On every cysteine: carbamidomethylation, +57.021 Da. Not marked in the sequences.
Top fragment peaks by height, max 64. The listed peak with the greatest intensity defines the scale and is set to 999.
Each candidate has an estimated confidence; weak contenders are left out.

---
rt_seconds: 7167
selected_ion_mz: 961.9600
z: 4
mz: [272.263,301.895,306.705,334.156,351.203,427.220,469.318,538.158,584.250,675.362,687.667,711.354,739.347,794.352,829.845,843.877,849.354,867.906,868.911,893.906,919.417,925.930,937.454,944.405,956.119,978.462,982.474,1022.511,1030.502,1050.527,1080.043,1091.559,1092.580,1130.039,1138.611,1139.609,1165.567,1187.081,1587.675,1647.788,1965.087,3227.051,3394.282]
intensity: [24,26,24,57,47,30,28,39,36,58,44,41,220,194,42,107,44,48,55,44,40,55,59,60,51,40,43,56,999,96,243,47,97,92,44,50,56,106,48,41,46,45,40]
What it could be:
  RPGENNAPTIDCFDVVPIDSPSEKDITSDQCIVR | 90%
Elemental formula: C161H258N46O59S2; Theoretical neutral mass: 3843.8044 Da; Precursor error: +1.7 ppm; Explained intensity: 68%; Bond coverage: 13 of 33; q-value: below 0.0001; From protein: Prostaglandin reductase 2 (CELE_M106.3, Q0G840); Residues whose order the peaks leave open: R1-A7, P8-T9, C12-F13, P17-D19, P21-D25, T27-D29, Q30-R34
Identified fragments:
427.220 internal PTID
538.158 internal DCFD
675.362 y5
711.354 a7
739.347 b7
794.352 b14++
843.877 b15++
867.906 y15++
937.454 b9
978.462 y8
1030.502 y18++
1050.527 b10
1080.043 y19++
1091.559 y9
1165.567 b11
1187.081 y21++
1587.675 b14
1647.788 y14

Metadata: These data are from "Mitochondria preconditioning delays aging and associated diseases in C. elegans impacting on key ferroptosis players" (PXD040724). The sample was sourced from Caenorhabditis elegans. Conditions of this sample: material: whole worms; extract: tryptic digest of worm lysate. For digestion, trypsin was used. Note that the instrument was Q Exactive.